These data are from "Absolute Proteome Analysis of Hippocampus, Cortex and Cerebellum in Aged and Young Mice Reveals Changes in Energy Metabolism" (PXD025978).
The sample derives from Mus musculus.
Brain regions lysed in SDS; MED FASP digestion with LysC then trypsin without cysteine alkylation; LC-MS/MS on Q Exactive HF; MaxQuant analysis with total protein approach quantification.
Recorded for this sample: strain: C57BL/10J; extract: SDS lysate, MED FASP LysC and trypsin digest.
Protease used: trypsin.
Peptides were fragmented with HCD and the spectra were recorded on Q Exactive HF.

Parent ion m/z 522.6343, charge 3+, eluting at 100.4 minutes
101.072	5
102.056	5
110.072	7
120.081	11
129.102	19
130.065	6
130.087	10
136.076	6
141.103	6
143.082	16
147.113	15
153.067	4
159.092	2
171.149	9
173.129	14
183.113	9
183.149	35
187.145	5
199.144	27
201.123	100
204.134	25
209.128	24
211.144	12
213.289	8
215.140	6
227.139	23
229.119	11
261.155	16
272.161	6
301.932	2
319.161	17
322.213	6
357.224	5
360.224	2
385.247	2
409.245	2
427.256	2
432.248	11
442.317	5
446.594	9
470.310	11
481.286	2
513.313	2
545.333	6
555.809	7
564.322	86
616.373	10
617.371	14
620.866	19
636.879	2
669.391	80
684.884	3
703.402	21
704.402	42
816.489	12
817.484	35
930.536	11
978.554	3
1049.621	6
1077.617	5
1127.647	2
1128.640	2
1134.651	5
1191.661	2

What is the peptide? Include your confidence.
1. DLPLPRLALNCVGGK, probability 0.99

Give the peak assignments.
y1 at 147.113; y2 at 204.134; y3 at 261.155; y4 at 360.224; y11 at 1127.647; y11++ at 564.322; y12++ at 620.866; y13++ at 669.391; y13+++ at 446.594; b2 at 229.119; y1-H2O at 129.102; y1-NH3 at 130.087; y11-NH3++ at 555.809; a2 at 201.123; internal LP-CO at 183.149; internal LP at 211.144